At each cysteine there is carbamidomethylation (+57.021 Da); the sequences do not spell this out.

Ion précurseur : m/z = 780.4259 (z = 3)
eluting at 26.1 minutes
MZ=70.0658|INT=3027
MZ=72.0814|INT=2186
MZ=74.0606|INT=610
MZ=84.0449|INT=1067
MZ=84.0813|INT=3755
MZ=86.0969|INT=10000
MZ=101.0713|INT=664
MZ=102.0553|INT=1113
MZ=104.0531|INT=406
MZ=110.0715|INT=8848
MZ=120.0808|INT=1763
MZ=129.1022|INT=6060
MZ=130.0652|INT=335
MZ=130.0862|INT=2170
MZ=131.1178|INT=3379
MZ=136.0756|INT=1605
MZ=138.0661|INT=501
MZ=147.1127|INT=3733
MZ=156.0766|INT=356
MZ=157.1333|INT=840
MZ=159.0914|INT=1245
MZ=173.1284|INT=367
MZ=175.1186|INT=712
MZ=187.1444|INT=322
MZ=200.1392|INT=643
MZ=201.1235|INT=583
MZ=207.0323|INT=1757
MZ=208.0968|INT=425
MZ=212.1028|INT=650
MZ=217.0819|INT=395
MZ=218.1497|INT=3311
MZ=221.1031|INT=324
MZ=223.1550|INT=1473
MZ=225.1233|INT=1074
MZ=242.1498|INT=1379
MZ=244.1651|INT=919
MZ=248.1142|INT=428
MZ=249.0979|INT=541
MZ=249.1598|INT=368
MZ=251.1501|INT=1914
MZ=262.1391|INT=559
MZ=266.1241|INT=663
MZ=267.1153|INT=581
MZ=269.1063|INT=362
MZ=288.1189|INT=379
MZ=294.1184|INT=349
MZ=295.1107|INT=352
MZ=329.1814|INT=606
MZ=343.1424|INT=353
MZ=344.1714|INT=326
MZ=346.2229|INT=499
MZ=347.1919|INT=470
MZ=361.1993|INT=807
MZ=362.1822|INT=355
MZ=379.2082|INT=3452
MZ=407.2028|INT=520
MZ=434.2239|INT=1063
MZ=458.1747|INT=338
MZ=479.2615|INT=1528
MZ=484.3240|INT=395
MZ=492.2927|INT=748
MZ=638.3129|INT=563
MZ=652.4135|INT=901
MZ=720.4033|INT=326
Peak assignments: 147.1127 is y1 +K, 74.0606 is y1(2+), 218.1497 is y2 +A, 347.1919 is y3 +E, 434.2239 is y4 +S, 638.3129 is y6 +GF, 242.1498 is b2 +LQ, 379.2082 is b3 +H, 492.2927 is b4 +L, 720.4033 is b6 +LD, 129.1022 is y1-H2O, 130.0862 is y1-NH3, 200.1392 is y2-H2O, 201.1235 is y2-NH3, 329.1814 is y3-H2O, 225.1233 is b2-NH3, 361.1993 is b3-H2O, 362.1822 is b3-NH3, 217.0819 is int. SE, 223.1550 is int. HL-CO, 251.1501 is int. HL, 266.1241 is int. QH, 288.1189 is int. SEA, 479.2615 is int. HLLD, 70.0658 is imm. P, 72.0814 is imm. V, 84.0449 is imm. E-H2O, 84.0813 is imm. K-NH3, 86.0969 is imm. L/I, 101.0713 is imm. Q, 102.0553 is imm. E, 110.0715 is imm. H, 120.0808 is imm. F
Assignment: LQHLLDHPRHVEILGFSEAK (prob. 90%)
Modifications: none
Calculated monoisotopic mass: 2338.2546 Da
Precursor error: +0.5 ppm
Backbone bonds with an ion: 9 of 19
Protein match: NACHT, LRR and PYD domains-containing protein 3 (Nlrp3, Q8R4B8)
Protein positions: 354-373
Protein's organism: Mus musculus
Measured neutral mass: 2338.256 Da
Stretches of unproven order: L1-Q2, L5-D6, H7-L14, G15-F16

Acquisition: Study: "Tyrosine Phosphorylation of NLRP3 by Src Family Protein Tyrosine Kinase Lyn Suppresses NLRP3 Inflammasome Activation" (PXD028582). Material from Mus musculus was analysed. For digestion, trypsin was used. MS used: Q Exactive HF.